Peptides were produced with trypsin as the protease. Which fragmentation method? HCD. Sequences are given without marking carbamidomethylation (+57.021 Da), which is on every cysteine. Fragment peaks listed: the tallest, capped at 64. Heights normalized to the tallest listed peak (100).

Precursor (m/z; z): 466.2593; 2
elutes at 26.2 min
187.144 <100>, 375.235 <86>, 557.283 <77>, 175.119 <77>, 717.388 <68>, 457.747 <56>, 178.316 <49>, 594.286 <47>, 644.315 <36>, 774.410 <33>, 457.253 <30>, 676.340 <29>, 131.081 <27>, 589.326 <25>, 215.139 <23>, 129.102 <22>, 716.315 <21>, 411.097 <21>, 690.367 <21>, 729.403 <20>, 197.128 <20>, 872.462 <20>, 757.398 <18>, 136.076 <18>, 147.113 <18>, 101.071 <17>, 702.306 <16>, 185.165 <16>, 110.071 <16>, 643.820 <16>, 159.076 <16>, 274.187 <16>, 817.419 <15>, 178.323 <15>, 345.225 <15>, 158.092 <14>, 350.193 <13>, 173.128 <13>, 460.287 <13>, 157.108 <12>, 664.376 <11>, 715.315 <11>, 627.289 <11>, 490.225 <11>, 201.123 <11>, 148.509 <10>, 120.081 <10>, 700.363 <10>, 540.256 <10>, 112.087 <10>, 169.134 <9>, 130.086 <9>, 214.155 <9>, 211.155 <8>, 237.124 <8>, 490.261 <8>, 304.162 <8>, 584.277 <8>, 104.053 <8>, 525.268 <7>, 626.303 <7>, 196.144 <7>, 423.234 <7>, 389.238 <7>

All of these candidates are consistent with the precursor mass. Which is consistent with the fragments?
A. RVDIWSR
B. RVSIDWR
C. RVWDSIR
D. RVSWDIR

C; RVWDSIR.

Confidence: confident, 99%
Assigned peaks:
mz,ion
375.235,y3+
557.283,b4+
175.119,y1+
457.747,prec-NH3++
644.315,b5+
457.253,prec-H2O++
676.340,y5+
729.403,a6+
757.398,b6+
158.092,y1-NH3+
157.108,y1-H2O+
627.289,b5-NH3+
540.256,b4-NH3+
112.087,imm. R-NH3
237.124,y4-NH3++
490.261,y4+
626.303,b5-H2O+